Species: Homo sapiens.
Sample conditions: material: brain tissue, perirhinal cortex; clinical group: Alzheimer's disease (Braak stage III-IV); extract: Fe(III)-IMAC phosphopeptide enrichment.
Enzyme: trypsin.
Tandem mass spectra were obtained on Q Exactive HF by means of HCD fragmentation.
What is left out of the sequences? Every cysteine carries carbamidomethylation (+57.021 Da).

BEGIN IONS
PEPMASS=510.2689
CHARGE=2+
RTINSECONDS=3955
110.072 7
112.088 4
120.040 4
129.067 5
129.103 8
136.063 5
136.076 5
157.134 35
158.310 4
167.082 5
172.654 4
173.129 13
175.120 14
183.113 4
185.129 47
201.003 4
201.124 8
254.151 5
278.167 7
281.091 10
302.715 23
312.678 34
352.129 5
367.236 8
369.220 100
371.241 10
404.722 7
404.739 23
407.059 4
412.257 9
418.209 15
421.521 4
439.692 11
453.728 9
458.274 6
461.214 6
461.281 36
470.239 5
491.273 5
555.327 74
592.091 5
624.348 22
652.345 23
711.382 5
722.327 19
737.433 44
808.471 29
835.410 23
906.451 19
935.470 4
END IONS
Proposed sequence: IALS[Phospho]PSPVR
Reliability: near certain, 99%
PTMs: phosphorylation on S4
Formula: C42H75N12O15P
Theoretical neutral mass: 1018.5212 Da
Precursor mass error: +2.0 ppm
Explained intensity: 76%
Cleavages seen: 7 of 8
Organism: Homo sapiens
Measured neutral mass: 1018.523 Da
Cleavage: one end was not made by the enzyme
Peak labels:
- 369.22: y7-H3PO4++
- 555.33: y5
- 185.13: b2
- 737.43: y7-H3PO4
- 461.28: parent-H3PO4++
- 157.13: a2
- 312.68: y6-H3PO4++
- 808.47: y8-H3PO4
- 835.41: y7
- 404.74: y8-H3PO4++
- 624.35: y6-H3PO4
- 906.45: y8
- 722.33: y6
- 418.21: y7++
- 175.12: y1
- 371.24: y3
- 281.09: internal LS[Phospho]
- 453.73: y8++
- 367.24: b4-H3PO4
- 278.17: y5++
- 458.27: y4
- 352.13: internal ALS[Phospho]
- 112.09: immonium R-NH3